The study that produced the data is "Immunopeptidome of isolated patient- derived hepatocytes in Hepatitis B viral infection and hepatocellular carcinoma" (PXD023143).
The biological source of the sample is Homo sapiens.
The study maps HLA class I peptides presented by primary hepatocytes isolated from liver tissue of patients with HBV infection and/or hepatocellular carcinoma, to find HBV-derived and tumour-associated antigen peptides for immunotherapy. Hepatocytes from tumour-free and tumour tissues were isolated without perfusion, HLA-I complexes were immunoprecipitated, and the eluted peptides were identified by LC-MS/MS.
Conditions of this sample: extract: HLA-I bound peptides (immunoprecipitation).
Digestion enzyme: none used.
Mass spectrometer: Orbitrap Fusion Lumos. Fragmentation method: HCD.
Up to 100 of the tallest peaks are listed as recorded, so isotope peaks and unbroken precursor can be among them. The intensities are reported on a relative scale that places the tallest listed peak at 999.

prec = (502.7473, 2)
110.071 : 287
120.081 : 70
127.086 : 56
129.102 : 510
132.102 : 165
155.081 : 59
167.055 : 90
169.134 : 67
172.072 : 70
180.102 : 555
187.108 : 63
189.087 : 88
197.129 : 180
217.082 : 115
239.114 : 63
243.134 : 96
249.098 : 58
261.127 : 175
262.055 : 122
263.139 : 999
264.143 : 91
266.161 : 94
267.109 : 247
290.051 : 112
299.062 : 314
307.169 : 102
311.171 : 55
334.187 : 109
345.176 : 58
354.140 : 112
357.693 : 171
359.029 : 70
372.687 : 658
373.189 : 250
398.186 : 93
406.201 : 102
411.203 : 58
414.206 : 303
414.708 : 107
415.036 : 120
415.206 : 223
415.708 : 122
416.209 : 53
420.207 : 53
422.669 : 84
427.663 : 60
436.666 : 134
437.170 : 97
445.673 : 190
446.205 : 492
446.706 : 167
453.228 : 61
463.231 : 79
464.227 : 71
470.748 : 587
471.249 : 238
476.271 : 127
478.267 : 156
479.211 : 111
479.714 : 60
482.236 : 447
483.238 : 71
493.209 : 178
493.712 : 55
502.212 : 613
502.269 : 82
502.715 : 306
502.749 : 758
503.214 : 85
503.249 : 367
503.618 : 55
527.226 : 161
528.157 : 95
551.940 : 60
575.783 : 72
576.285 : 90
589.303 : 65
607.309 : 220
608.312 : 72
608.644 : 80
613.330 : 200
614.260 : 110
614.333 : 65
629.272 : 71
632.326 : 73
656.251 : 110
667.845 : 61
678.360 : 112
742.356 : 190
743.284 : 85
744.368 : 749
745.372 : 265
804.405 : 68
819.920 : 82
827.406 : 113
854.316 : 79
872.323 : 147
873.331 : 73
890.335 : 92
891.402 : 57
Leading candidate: IM(ox)HESKPF
Estimated probability: 0.99
Chemical formula: C45H69N11O13S; Precursor error: +0.3 ppm; Share of listed intensity explained: 53%; Cleavages seen: 7 of 7; From protein: Carbamoyl-phosphate synthase [ammonia], mitochondrial (CPS1, P31327); Protein positions: 364-371; Organism: Homo sapiens
Fragment annotation:
imm. H	110.071
imm. F	120.081
b2-CH4SO	197.129
b2	261.127
y2	263.139
y2 13C	264.143
b3-CH4SO	334.187
ESK internal	345.176
HES internal	354.140
y6^2	372.687
y6^2 13C	373.189
b3	398.186
b7-H2O^2	411.203
y7-CH4SO^2	414.206
y7-CH4SO^2 13C	414.708
b7^2	420.207
y7^2	446.205
y7^2 13C	446.706
b4-CH4SO	463.231
precursor-CH4SO^2	470.748
precursor-CH4SO^2 13C	471.249
y4	478.267
HESK internal	482.236
HESK internal 13C	483.238
precursor^2	502.749
precursor^2 13C	503.249
b4	527.226
y5-H2O	589.303
y5	607.309
y5 13C	608.312
b5	614.260
b6-CH4SO	678.360
b6	742.356
y6	744.368
y6 13C	745.372
y7-CH4SO	827.406
y7	891.402